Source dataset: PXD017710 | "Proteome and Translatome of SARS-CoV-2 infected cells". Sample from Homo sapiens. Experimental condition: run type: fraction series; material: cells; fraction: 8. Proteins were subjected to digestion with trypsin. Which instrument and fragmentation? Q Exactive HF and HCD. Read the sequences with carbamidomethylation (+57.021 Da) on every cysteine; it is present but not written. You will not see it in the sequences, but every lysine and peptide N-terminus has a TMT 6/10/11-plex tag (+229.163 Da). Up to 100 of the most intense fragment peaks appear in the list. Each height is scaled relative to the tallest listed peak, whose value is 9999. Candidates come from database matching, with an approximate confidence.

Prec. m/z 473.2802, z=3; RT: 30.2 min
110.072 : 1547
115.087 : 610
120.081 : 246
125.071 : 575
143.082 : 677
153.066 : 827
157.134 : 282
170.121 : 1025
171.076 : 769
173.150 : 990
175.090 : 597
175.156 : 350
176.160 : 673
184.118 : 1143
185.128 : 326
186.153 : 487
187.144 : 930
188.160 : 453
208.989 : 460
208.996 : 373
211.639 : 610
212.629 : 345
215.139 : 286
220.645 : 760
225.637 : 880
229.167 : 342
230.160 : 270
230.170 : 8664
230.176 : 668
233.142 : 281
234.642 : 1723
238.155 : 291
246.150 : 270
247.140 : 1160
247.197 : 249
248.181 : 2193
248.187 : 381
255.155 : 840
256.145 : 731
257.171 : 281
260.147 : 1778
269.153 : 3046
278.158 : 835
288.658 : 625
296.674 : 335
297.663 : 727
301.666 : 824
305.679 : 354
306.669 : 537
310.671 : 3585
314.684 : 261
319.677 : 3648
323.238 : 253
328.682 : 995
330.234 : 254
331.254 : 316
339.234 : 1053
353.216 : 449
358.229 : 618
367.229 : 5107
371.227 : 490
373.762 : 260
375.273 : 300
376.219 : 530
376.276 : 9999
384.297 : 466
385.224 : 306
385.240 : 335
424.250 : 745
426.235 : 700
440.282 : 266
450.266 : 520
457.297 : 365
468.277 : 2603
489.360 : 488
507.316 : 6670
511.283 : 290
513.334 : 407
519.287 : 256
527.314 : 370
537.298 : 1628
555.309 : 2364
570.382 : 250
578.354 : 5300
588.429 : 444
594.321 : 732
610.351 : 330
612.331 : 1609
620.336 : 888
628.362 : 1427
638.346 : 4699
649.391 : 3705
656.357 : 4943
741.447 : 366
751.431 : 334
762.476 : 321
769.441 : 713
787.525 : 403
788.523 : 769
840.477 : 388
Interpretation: HTSTLAAMK (99%)
Modifications: only the fixed ones
Elemental formula: C56[13C]8H110N14[15N]2O17S
Monoisotopic mass: 1416.8165 Da
Error: +1.6 ppm
Intensity explained: 67%
Bond coverage: 8 of 8
Explained peaks: immonium H at 110.072, int. AA-CO at 115.087, int. AA at 143.082, int. LA-CO at 157.134, b1 2+ at 184.118, int. LA at 185.128, int. TL-CO at 187.144, int. TL at 215.139, b2-H2O 2+ at 225.637, tag ion at 230.170, b2 2+ at 234.642, b3-H2O 2+ at 269.153, b3 2+ at 278.158, b4-H2O 2+ at 319.677, b4 2+ at 328.682, a1 at 339.234, b1 at 367.229, b5-H2O 2+ at 376.219, y1 at 376.276, b5 2+ at 385.224, a2 at 440.282, b2-H2O at 450.266, b2 at 468.277, y2 at 507.316, a3 at 527.314, b3-H2O at 537.298, b3 at 555.309, y3 at 578.354, a4 at 628.362, b4-H2O at 638.346, y4 at 649.391, b4 at 656.357, a5 at 741.447, b5-H2O at 751.431, y5 at 762.476, b5 at 769.441, b6 at 840.477